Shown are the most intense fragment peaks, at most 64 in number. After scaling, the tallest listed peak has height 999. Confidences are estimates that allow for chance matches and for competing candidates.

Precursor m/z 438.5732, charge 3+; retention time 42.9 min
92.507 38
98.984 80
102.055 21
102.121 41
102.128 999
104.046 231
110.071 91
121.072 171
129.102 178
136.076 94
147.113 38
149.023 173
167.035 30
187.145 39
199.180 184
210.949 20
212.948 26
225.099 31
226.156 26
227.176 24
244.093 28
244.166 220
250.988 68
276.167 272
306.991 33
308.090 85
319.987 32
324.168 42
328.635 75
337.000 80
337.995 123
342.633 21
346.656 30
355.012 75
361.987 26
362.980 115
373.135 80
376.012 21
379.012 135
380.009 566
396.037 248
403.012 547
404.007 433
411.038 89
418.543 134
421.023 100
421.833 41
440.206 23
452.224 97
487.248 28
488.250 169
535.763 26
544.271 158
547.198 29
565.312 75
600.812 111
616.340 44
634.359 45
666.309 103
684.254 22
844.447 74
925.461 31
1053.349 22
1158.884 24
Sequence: LLNEEVKPDTR
Certainty: 90%
Other contenders: n/a
Formula: C56H96N16O20
Monoisotopic mass: 1312.6987 Da
Precursor error: -0.7 ppm
Explained intensity: 15%
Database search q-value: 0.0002
From protein: Pyruvate kinase (IscW_ISCW020197, B7Q0D5)
Residues: 90-100
Precursor neutral mass: 1312.698 Da
Order not fixed by the main ion series: E5-V6, P8-D9, T10-R11
Labelled peaks:
immonium E: 102.06
a2: 199.18
b2: 227.18
y2: 276.17
y8^2: 487.25
y4: 488.25
y9-17^2: 535.76
y9^2: 544.27
y10^2: 600.81
y5: 616.34
y7: 844.45

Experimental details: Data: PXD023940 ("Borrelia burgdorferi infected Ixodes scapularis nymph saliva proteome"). Saliva collected into 2% pilocarpine-PBS; about 2 µg protein digested in-solution with trypsin in 2 M urea, reduced with TCEP, alkylated with iodoacetamide; nanoflow LC-MS/MS on a Q Exactive; spectral counting (NSAF). Sample details: organism: Ixodes scapularis; material: saliva. Proteins were cut into peptides with trypsin. Measured on Q Exactive.